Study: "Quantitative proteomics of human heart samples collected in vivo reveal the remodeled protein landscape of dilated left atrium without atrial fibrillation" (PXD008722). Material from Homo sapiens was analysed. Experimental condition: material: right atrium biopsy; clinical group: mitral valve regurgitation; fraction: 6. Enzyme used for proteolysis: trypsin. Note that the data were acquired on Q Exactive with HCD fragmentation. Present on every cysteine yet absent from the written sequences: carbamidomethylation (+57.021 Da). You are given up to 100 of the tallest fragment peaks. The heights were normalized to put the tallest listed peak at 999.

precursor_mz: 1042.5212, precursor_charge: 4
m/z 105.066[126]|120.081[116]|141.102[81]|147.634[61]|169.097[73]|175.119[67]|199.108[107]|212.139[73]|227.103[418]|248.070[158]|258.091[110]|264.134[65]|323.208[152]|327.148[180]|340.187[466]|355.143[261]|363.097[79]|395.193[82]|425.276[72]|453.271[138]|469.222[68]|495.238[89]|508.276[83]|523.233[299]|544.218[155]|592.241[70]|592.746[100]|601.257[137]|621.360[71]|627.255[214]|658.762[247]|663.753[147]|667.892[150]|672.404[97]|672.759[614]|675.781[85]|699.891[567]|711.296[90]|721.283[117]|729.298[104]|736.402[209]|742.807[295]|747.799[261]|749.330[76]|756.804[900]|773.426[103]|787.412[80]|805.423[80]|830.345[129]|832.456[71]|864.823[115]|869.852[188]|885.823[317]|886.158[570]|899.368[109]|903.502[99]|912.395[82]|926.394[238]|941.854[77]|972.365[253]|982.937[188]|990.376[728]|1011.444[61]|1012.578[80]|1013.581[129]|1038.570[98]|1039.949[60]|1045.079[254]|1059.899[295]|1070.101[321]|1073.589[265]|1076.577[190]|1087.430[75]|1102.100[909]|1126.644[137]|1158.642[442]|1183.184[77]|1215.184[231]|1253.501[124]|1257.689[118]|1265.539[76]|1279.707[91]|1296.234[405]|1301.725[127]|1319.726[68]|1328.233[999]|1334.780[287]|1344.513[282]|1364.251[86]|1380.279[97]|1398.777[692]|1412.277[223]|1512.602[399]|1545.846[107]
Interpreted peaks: 175.119 -> y1+ | 736.402 -> y6+ | 1076.577 -> y9+ | 1301.725 -> y11+ | 1398.777 -> y12+ | 699.891 -> y12++ | 1545.846 -> y13+ | 773.426 -> y13++ | 903.502 -> y15++ | 1045.079 -> y18++ | 1073.589 -> y19++ | 1102.100 -> y20++ | 1158.642 -> y21++ | 1215.184 -> y22++ | 1279.707 -> y23++ | 1328.233 -> y24++ | 885.823 -> y24+++ | 1412.277 -> y26++ | 941.854 -> y26+++ | 1059.899 -> y29+++ | 248.070 -> b2+ | 363.097 -> b3+ | 592.241 -> b5+ | 729.298 -> b6+ | 830.345 -> b7+ | 990.376 -> b8+ | 1087.430 -> b9+ | 544.218 -> b9++ | 592.746 -> b10++ | 1344.513 -> b11+ | 672.759 -> b11++ | 721.283 -> b12++ | 1512.602 -> b13+ | 756.804 -> b13++ | 869.852 -> b15++ | 926.394 -> b16++ | 982.937 -> b17++ | 1011.444 -> b18++ | 1039.949 -> b19++ | 672.404 -> y6-CH4SO+ | 1012.578 -> y9-CH4SO+ | 1334.780 -> y12-CH4SO+ | 667.892 -> y12-CH4SO++ | 1070.101 -> y20-CH4SO++ | 1126.644 -> y21-CH4SO++ | 1183.184 -> y22-CH4SO++ | 1296.234 -> y24-CH4SO++ | 1319.726 -> y24-NH3++ | 1380.279 -> y26-CH4SO++ | 972.365 -> b8-H2O+ | 663.753 -> b11-H2O++ | 747.799 -> b13-H2O++ | 141.102 -> int PA-CO | 169.097 -> int PA | 199.108 -> int PE-CO | 227.103 -> int PE | 258.091 -> int CP | 323.208 -> int PPK | 340.187 -> int PEL | 355.143 -> int CPP | 395.193 -> int PAPE | 453.271 -> int PELL | 508.276 -> int PAPEL | 523.233 -> int PPCPA | 621.360 -> int PAPELL | 120.081 -> imm(F) | 886.158 -> y24+++ M+1
First choice: SCDKTHTCPPCPAPELLGGPSVFLFPPKPKDTLM[Oxidation]ISR, 0.99
Monoisotopic mass: 4166.0461 Da
Explained intensity: 84%
Observed mass: 4166.056 Da
Residues the ladder does not order: S1-C2, K4-T5, P20-V22, F23-L24, P27-K28, P29-D31, T32-S36